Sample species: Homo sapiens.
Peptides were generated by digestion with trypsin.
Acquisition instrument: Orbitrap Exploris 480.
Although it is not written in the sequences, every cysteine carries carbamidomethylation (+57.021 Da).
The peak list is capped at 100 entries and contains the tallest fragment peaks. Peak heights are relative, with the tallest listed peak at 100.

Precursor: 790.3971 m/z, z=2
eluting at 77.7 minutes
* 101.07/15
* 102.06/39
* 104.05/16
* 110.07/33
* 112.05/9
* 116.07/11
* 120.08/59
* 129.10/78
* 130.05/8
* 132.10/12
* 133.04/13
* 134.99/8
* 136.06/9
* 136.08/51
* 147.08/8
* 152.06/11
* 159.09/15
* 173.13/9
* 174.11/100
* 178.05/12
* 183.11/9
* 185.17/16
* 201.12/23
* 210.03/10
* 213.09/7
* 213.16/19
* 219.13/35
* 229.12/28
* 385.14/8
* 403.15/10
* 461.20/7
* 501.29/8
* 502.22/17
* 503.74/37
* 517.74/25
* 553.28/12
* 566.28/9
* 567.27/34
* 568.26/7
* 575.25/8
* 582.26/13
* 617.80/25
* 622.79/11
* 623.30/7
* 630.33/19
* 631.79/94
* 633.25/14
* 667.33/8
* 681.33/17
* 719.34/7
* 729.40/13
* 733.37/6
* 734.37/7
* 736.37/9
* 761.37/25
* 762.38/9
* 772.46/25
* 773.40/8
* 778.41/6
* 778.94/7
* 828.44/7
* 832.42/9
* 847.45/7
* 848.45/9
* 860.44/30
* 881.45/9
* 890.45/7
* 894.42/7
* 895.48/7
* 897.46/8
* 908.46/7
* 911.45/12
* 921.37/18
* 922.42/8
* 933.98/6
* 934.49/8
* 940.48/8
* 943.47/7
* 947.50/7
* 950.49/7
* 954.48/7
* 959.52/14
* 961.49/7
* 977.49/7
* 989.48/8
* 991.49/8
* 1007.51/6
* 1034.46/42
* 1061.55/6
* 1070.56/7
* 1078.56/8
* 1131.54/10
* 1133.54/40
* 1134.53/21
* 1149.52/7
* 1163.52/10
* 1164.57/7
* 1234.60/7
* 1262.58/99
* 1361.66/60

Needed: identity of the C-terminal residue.
It is serine (S).

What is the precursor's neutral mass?
1578.780 Da, obtained as 2 × (m/z − 1.00728).

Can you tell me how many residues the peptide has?
14 residues long.

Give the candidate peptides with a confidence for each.
GDTEVMKCIVEVIS (0.99)

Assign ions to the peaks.
219.13 y2
1078.56 y9
403.15 b4
502.22 b5
633.25 b6
921.37 b8
461.20 b8(2+)
1034.46 b9
517.74 b9(2+)
1133.54 b10
567.27 b10(2+)
1262.58 b11
631.79 b11(2+)
1361.66 b12
681.33 b12(2+)
201.12 y2-18
1061.55 y9-17
385.14 b4-18
622.79 b11-18(2+)
501.29 int. KCIV
102.06 Imm-E
104.05 Imm-M
133.04 Imm-C(cam)